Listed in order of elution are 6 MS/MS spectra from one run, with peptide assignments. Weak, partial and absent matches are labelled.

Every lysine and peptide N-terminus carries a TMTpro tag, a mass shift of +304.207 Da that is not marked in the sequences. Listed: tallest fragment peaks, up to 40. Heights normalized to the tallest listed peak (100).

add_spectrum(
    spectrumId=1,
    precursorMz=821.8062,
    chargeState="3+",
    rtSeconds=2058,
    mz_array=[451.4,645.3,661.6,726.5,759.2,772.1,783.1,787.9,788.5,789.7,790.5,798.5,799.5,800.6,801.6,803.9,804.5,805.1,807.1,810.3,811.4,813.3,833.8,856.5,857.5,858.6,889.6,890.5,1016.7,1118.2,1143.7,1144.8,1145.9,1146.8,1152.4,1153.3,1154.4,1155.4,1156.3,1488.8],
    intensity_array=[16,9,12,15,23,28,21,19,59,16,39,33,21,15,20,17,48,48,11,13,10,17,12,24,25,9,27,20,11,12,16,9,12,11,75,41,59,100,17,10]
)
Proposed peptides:
#1 GLSLVDKENTPPALSGTR - high, 90%
Matched intensity: 14%
Protein match: Ribonucleoside-diphosphate reductase subunit M2 (RRM2, P31350)
Protein positions: 24-41
Neutral mass: 2462.397 Da
Peak labels: 661.6 (b7^2); 783.1 (b9^2); 787.9 (y12^2); 798.5 (y8); 799.5 (y8 13C); 833.8 (b10^2); 889.6 (b6)

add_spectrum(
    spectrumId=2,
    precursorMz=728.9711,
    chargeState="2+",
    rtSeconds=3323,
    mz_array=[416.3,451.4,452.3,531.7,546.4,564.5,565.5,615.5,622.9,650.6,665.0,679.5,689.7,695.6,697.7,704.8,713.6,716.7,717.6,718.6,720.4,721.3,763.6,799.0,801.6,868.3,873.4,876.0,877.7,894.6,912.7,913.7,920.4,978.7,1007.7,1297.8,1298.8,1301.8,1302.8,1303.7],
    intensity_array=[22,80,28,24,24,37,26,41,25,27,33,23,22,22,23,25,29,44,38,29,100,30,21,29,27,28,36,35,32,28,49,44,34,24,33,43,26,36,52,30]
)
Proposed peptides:
#1 IINTFLK - low, 55%
Neutral mass: 1455.928 Da
Peak labels: 451.4 (y1); 452.3 (y1 13C); 546.4 (y2-H2O); 564.5 (y2)

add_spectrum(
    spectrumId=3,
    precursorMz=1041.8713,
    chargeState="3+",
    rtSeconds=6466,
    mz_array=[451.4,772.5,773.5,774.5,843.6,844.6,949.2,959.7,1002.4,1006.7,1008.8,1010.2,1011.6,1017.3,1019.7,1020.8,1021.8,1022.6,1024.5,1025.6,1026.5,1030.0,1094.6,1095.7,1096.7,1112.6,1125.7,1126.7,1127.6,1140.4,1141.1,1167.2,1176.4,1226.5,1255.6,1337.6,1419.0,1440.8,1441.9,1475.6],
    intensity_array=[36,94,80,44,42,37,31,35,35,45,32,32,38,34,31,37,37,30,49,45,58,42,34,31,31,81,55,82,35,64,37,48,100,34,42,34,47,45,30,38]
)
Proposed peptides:
#1 EVLDYSTPTTNGTPEAALSEDINLIR - low, 60%
Neutral mass: 3122.592 Da
Peak labels: 959.7 (y8); 1006.7 (y19^2); 1011.6 (b6); 1026.5 (b17^2); 1112.6 (b7); 1126.7 (b19^2); 1419.0 (b24^2); 1440.8 (y13); 1441.9 (y13 13C); 1475.6 (b25^2)

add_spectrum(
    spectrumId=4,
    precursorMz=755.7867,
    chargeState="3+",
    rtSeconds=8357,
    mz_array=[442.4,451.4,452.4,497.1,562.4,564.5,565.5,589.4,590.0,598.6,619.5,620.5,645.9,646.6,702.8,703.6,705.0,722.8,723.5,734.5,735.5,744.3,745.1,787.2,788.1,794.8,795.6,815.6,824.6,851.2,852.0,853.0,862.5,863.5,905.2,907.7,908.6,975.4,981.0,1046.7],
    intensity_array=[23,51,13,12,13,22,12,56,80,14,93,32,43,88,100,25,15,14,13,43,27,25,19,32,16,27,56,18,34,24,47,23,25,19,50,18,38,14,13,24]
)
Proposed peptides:
#1 YAVQLINALIQDPAK - high, 90%
Matched intensity: 37%
Protein match: Ankyrin repeat and KH domain-containing protein 1 (ANKHD1, Q8IWZ3)
Protein positions: 1754-1768
Neutral mass: 2264.338 Da
Peak labels: 451.4 (y1); 452.4 (y1 13C); 589.4 (b8^2); 619.5 (y3); 620.5 (y3 13C); 645.9 (b9^2); 702.8 (b10^2); 734.5 (y4); 735.5 (y4 13C); 862.5 (y5)

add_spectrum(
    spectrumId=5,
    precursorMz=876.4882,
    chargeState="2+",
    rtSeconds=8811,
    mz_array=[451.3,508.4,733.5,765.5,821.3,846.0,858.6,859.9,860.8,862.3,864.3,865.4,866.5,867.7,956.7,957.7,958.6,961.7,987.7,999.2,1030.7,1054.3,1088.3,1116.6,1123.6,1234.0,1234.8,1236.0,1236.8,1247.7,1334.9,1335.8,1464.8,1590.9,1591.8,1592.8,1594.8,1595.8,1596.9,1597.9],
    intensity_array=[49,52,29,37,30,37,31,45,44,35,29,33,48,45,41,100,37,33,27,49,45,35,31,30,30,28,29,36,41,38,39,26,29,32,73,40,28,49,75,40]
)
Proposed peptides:
#1 SIMELMNVLELR - high, 90%
Matched intensity: 15%
Protein match: Structural maintenance of chromosomes protein 3 (SMC3, Q9UQE7)
Protein positions: 1013-1024
Neutral mass: 1750.962 Da
Peak labels: 765.5 (b4); 867.7 (parent-H2O^2); 987.7 (y8); 1116.6 (y9); 1123.6 (b7); 1247.7 (y10); 1464.8 (b10)

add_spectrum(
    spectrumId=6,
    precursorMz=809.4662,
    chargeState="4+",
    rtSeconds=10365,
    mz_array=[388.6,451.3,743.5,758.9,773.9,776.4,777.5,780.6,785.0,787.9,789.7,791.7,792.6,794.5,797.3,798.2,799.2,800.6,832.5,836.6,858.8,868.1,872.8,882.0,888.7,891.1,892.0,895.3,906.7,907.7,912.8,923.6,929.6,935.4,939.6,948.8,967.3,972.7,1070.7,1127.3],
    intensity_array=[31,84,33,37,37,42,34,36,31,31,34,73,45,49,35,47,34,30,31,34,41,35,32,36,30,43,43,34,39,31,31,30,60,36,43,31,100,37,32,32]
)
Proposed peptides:
#1 TSVDSAVAINDLSVVVDLLNIVNQK - low, 60%
Neutral mass: 3233.836 Da
Peak labels: 451.3 (y1); 789.7 (b13^2); 794.5 (b5); 888.7 (b15^2); 929.6 (y14^2)

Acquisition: The material is from Homo sapiens. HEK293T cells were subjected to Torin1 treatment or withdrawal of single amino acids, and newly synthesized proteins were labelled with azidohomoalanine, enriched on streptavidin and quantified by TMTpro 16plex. The proteins underwent trypsin digestion. MS2 spectra: CID, acquired on Orbitrap Fusion Lumos. MS2 resolution: low (0.5 m/z tolerance).